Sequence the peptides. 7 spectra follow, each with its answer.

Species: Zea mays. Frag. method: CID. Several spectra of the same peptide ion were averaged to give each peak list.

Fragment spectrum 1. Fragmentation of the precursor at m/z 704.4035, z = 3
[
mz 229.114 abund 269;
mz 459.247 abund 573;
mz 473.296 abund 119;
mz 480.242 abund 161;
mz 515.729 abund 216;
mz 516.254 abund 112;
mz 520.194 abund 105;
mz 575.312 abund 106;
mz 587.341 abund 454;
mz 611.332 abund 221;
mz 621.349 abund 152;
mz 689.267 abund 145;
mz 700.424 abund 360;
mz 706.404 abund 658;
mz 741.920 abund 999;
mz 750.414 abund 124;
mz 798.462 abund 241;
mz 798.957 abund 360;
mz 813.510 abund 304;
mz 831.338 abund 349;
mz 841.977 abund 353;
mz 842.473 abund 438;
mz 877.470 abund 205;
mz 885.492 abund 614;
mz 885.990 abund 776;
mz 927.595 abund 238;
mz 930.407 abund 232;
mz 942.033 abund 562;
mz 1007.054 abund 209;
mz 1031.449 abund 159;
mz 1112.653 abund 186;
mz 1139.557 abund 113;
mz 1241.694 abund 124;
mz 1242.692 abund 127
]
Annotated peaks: 459.247: y5; 587.341: y6 +K; 700.424: y7 +L; 813.510: y8 +L; 1112.653: y11 +DAL; 1241.694: y12 +E; 621.349: y12^2; 706.404: y14^2 +GI; 741.920: y15^2 +A; 798.462: y16^2 +I; 841.977: y17^2 +S; 885.492: y18^2 +S; 942.033: y19^2 +I; 229.114: b2 +VE; 516.254: b5 +ISS; 611.332: b6-H2O; 798.957: y16^2 iso1; 842.473: y17^2 iso1; 885.990: y18^2 iso1; 1242.692: y12 iso1
Match: VEISSIAGIEDALLLKPASGK
Confidence: near certain
Could also be: none
Chemical formula: C94H163N23O31; Theoretical neutral mass: 2110.1885 Da

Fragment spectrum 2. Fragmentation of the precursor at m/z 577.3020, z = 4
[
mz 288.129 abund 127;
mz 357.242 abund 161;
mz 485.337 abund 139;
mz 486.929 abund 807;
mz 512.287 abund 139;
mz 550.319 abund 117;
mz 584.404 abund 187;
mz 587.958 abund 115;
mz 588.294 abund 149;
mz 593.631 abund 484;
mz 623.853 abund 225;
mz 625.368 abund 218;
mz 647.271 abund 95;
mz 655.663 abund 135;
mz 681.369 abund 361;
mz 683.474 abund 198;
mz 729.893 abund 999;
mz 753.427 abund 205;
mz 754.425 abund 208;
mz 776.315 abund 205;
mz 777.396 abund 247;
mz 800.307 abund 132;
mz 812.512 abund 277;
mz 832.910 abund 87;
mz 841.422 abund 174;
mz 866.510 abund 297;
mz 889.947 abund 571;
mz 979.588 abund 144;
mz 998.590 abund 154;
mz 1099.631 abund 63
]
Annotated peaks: 512.287: y4; 625.368: y5 +I; 753.427: y6 +Q; 866.510: y7 +L; 979.588: y8 +I; 889.947: y14^2; 593.631: y14^3; 655.663: y15^3 +W; 1099.631: y9-NH3; 550.319: y9-NH3^2; 800.307: PQYC[Carbamidomethyl]NH internal
Match: VIEWPQYC[Carbamidomethyl]NHILQISHLR
Confidence: very likely
Could also be: none
Chemical formula: C105H160N30O27S; Theoretical neutral mass: 2305.1790 Da

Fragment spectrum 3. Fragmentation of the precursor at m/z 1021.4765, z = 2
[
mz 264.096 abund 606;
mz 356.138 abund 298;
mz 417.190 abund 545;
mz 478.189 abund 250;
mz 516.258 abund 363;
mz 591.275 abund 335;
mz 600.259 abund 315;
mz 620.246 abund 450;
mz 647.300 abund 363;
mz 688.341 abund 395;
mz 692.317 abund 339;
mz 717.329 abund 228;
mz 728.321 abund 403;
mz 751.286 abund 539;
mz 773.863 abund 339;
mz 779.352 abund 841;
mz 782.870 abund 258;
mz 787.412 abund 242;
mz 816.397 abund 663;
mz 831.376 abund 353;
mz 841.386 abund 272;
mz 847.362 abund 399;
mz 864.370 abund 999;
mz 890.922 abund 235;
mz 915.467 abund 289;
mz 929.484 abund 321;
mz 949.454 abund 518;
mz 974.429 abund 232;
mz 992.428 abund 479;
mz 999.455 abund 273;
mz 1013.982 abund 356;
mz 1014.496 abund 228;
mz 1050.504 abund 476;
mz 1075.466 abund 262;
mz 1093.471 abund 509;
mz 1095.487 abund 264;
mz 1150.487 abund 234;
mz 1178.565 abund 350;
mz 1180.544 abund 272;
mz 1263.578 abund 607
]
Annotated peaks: 264.096: y2 +MN; 478.189: y4 +DV; 591.275: y5 +I; 692.317: y6 +T; 779.352: y7 +S; 949.454: y9 +GI; 1050.504: y10 +T; 1178.565: y11 +Q; 620.246: b5; 751.286: b6 +M; 864.370: b7 +I; 992.428: b8 +Q; 1093.471: b9 +T; 1150.487: b10 +G; 1263.578: b11 +I; 974.429: b8-H2O; 1075.466: b9-H2O; 356.138: PEE internal; 417.190: STID internal; 600.259: PEEMI internal; 728.321: PEEMIQ internal
Match: TYPEEMIQTGISTIDVMN
Confidence: near certain
Could also be: none
Chemical formula: C87H140N20O32S2; Theoretical neutral mass: 2040.9384 Da

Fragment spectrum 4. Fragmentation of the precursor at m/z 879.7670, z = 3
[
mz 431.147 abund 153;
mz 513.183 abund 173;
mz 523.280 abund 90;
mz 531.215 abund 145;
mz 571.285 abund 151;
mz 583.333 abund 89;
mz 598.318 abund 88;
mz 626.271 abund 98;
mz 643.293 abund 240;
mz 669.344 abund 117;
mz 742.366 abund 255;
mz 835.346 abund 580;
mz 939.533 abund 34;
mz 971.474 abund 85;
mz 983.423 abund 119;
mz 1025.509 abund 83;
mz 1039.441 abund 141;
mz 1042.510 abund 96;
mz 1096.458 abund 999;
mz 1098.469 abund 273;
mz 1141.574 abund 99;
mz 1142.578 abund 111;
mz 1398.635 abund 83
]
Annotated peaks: 835.346: y7; 1039.441: y9 +GF; 1096.458: y10 +G; 431.147: b3 +WDE; 643.293: b5 +VL; 742.366: b6 +V; 971.474: b9 +GAT; 1042.510: b10 +A; 1141.574: b11 +V; 1142.578: b11 iso1
Match: WDEVLVGATAVVSTLGGFGNEEQMK
Confidence: very likely
Could also be: none
Chemical formula: C116H181N29O39S; Theoretical neutral mass: 2636.2792 Da

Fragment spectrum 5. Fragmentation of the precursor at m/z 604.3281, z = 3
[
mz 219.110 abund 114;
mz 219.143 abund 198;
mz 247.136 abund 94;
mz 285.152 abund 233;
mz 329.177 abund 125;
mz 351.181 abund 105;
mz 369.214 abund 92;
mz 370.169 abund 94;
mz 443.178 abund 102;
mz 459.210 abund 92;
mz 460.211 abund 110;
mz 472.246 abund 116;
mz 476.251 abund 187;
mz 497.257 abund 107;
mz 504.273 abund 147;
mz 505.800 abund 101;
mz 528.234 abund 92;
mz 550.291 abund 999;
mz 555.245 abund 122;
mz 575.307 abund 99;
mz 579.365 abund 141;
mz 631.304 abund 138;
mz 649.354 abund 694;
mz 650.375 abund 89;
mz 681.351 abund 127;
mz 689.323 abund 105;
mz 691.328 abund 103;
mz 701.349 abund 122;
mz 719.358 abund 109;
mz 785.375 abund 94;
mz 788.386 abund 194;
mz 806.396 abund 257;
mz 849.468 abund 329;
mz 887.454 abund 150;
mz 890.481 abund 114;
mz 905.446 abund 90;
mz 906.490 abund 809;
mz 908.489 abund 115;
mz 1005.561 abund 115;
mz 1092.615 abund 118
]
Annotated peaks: 550.291: y5; 649.354: y6 +V; 849.468: y8 +SL; 906.490: y9 +G; 1005.561: y10 +V; 247.136: b2 +VF; 504.273: b5 +VSA; 575.307: b6 +A; 719.358: b8 +SG; 806.396: b9 +S; 905.446: b10 +V; 476.251: y4-NH3; 681.351: y15-NH3^2; 701.349: b8-H2O; 788.386: b9-H2O; 887.454: b10-H2O; 219.143: a2; 219.110: FA internal; 285.152: VGQ internal; 329.177: VSAA internal
Match: VFVSAASGSVGSLVGQFAK
Confidence: near certain
Could also be: none
Chemical formula: C82H131N21O25; Theoretical neutral mass: 1809.9625 Da

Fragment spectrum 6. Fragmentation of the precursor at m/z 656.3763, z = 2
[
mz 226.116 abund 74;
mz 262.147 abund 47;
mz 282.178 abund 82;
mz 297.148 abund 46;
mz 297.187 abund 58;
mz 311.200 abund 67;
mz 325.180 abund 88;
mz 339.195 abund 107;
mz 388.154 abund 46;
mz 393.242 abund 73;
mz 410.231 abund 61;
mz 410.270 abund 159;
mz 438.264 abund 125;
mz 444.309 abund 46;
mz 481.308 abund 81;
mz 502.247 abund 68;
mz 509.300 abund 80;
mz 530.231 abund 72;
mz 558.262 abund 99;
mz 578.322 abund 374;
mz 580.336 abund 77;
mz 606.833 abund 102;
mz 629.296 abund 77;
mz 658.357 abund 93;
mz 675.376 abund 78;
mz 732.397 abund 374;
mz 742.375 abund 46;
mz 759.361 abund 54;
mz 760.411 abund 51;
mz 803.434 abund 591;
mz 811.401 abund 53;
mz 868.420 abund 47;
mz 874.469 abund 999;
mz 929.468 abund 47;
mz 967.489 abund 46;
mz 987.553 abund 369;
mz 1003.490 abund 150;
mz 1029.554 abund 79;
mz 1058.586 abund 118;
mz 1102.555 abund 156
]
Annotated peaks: 444.309: y4; 675.376: y6 +C[Carbamidomethyl]A; 732.397: y7 +G; 803.434: y8 +A; 874.469: y9 +A; 987.553: y10 +L; 1058.586: y11 +A; 578.322: y12^2 +P; 606.833: y13^2 +G; 325.180: b4; 438.264: b5 +L; 509.300: b6 +A; 580.336: b7 +A; 868.420: b10 +GC[Carbamidomethyl]A; 967.489: b11 +V; 297.187: a4; 410.270: a5; 481.308: a6; 226.116: GPA internal; 282.178: PAL internal; 339.195: GPAL internal; 388.154: GC[Carbamidomethyl]AV internal
Match: VGPALAAGC[Carbamidomethyl]AVVVK
Confidence: near certain
Could also be: none
Chemical formula: C58H102N16O16S; Theoretical neutral mass: 1310.7380 Da

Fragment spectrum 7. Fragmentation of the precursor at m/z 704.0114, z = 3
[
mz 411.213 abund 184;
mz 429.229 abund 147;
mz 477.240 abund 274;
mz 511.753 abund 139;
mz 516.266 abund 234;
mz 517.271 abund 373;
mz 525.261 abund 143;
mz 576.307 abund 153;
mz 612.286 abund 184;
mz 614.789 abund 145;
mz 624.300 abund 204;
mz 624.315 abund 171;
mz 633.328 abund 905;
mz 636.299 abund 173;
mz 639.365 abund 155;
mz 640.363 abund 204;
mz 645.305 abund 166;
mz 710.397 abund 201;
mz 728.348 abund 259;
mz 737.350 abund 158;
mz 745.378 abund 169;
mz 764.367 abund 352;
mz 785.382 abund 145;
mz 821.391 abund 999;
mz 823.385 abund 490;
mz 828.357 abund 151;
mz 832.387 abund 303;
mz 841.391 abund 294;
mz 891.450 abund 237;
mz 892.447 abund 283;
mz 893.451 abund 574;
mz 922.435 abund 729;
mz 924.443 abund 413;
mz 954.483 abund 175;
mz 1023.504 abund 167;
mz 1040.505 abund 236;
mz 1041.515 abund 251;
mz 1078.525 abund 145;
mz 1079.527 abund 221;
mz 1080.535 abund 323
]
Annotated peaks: 477.240: y5; 576.307: y6 +V; 633.328: y7 +G; 764.367: y8 +M; 821.391: y9 +G; 922.435: y10 +T; 636.299: y13^2 +N[Deamidated]SF; 841.391: y17^2; 429.229: b4; 639.365: b6 +PI; 710.397: b7 +A; 954.483: b9 +EN[Deamidated]; 1041.515: b10 +S; 832.387: y17-H2O^2; 1023.504: b10-H2O; 411.213: PIAE internal
Match: VLDTPIAEN[Deamidated]SFTGMGVGAAMK
Confidence: near certain
Could also be: none
Chemical formula: C91H148N22O31S2; Theoretical neutral mass: 2109.0122 Da